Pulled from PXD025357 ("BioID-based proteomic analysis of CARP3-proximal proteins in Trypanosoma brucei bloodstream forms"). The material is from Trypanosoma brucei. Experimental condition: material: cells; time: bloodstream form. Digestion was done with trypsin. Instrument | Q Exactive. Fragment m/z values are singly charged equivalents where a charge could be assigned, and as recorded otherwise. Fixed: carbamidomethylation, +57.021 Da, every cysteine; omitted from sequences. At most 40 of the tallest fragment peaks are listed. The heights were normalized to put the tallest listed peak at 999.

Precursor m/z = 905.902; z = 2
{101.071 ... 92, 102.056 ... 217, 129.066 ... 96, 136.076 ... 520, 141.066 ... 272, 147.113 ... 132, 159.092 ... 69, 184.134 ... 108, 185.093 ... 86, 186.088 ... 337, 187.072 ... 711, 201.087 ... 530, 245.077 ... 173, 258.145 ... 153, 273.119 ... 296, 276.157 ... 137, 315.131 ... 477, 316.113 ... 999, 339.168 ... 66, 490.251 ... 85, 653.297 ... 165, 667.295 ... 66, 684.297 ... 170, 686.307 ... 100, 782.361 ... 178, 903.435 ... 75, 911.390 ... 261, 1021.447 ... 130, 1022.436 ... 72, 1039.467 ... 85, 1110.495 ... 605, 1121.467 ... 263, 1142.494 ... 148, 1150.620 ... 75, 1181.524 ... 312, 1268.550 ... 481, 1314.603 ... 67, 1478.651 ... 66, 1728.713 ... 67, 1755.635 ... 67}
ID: ADELNSAAQEEYDVEK - high, 99%
Modifications: none
Calculated mass: 1809.7905 Da
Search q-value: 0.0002
Protein's organism: Trypanosoma brucei
Observed mass: 1809.789 Da
Peak identities: b3 = 316.113 | b2 = 187.072 | y9 = 1110.495 | immonium Y = 136.076 | y11 = 1268.550 | y10 = 1181.524 | internal-NSA = 273.119 | y7 = 911.390 | immonium E = 102.056 | y6 = 782.361 | internal-DE = 245.077 | b7-NH3 = 684.297 | y2-H2O = 258.145 | y2 = 276.157 | y1 = 147.113 | y8-H2O = 1021.447 | immonium Q = 101.071 | y4 = 490.251 | y8 = 1039.467 | y8-NH3 = 1022.436 | y13-NH3 = 1478.651